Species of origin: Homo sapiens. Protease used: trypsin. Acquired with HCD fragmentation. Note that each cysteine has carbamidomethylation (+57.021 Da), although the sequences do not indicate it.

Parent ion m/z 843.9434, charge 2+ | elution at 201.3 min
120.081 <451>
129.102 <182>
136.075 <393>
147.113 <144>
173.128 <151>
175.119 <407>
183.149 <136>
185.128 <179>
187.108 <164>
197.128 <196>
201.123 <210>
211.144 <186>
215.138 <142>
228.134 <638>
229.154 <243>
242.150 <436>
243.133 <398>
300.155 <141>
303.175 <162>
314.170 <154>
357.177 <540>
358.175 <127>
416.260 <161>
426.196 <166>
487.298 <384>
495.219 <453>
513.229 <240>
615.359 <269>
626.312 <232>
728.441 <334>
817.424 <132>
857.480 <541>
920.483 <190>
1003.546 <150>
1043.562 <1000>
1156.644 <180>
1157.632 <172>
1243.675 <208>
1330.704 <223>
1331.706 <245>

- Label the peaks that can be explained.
  175.119: y1 +R | 303.175: y2 +Q | 416.260: y3 +L | 487.298: y4 +A | 615.359: y5 +Q | 728.441: y6 +L | 857.480: y7 +E | 1043.562: y8 +W | 1156.644: y9 +L | 1243.675: y10 +S | 1330.704: y11 +S | 228.134: b2 +(carb)-AL | 357.177: b3 +E | 426.196: b4-18 | 513.229: b5-18 | 626.312: b6-18 | 173.128: int. SL-28 | 185.128: int. AL | 201.123: int. SL | 215.138: int. LE-28 | 242.150: int. LQ | 243.133: int. LE | 1331.706: y11 13C

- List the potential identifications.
  1. (carb)-ALESSLWELQALQR (prob. 0.99)

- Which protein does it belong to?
  Nucleolar complex protein 4 homolog (NOC4L, Q9BVI4), residues 430 to 443.